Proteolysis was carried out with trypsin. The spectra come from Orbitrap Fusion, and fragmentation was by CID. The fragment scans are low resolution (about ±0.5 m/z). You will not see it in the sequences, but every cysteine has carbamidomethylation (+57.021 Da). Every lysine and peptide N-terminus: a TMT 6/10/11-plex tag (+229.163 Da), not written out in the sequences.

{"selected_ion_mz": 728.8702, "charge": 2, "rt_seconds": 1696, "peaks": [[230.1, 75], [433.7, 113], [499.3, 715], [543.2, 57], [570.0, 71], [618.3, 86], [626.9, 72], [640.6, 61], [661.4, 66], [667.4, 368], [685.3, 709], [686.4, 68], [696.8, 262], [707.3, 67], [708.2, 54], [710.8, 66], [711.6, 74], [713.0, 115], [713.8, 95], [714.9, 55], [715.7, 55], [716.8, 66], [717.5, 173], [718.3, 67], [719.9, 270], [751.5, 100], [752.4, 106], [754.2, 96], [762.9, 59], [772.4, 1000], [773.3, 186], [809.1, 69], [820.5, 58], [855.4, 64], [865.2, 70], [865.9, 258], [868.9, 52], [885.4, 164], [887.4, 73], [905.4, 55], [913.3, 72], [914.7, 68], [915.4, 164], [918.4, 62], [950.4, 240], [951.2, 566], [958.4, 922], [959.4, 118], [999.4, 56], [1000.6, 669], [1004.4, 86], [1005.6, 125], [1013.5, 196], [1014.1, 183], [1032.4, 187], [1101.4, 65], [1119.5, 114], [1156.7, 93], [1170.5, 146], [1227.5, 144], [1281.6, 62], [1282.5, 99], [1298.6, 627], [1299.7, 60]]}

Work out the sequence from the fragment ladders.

The precursor's neutral mass is 1455.726 Da, given m/z 728.8702 and charge 2+.

The y series is read from the C-terminus and starts from water plus a proton (19.018):
y? 685.3: +666.3 = a gap, left open
y? 772.4: +87.1 = S
y? 887.4: +115.0 = D
y? 958.4: +71.0 = A
y? 1170.5: +212.1 = possibly D + P, or L/I + V
How far from the last y ion to MH+? 286.2 = G with the terminal +229.16

Start at 1.007 (a proton) and follow the b series from the N-terminus:
b? 499.3: +498.3 = possibly L/I + R, after taking off the terminal +229.16
b? 885.4: +386.1 = a gap, left open
b? 1032.4: +147.0 = F
b? 1119.5: +87.1 = S
b? 1282.5: +163.0 = Y
Gap from the last b ion to MH+ - H2O: 156.2 = R

Across the two ladders, b 885.4 to the complement of y 685.3: 113.0 = L/I

From these steps alone: G{212.1}ADSLFSYR. Mass does not tell L from I, so L stands for either.

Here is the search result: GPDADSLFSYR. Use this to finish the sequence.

212.1: PD, 212.080 by calculation
The whole peptide comes to 1455.720 Da, against 1455.726 measured.

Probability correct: 99%
Ions assigned:
685.3: y5
772.4: y6
887.4: y7
958.4: y8
1170.5: y10
499.3: b3
885.4: b7
1032.4: b8
1119.5: b9
1282.5: b10
754.2: b6-H2O
667.4: b5-H2O or y5-H2O
719.9: p-H2O++
686.4: y5 iso1
773.3: y6 iso1
959.4: y8 iso1